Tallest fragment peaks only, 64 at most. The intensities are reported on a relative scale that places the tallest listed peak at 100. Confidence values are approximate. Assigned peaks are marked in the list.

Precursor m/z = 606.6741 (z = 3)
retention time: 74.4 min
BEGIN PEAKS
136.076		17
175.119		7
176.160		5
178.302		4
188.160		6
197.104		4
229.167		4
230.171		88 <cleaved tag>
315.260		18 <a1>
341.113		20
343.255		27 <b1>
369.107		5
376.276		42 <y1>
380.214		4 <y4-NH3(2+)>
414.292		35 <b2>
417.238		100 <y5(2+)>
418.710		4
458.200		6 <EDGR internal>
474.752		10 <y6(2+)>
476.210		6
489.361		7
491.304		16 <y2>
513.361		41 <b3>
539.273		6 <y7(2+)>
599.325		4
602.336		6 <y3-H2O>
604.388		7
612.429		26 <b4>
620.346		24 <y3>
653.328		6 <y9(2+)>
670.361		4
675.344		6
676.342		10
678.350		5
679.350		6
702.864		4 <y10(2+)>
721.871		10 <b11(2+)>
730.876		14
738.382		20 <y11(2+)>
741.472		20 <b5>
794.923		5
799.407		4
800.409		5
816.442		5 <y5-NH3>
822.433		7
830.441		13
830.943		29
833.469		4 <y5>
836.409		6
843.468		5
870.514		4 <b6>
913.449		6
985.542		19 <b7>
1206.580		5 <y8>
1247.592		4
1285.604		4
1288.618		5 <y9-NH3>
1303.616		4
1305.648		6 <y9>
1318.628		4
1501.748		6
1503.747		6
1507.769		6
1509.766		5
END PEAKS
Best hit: (tmt)-IAVVEEDGREDK(tmt)
Certainty: secure, 99%
Theoretical neutral mass: 1816.9936 Da; Mass error: +3.8 ppm; Explained intensity: 68%; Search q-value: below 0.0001; From protein: Liprin-alpha-2 (Ppfia2, Q8BSS9); Species: Mus musculus; Order not fixed by the main ion series: G8-R9

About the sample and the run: The sample material stems from Mus musculus. Proteins were proteolysed with trypsin. The spectra were recorded on Orbitrap Fusion Lumos.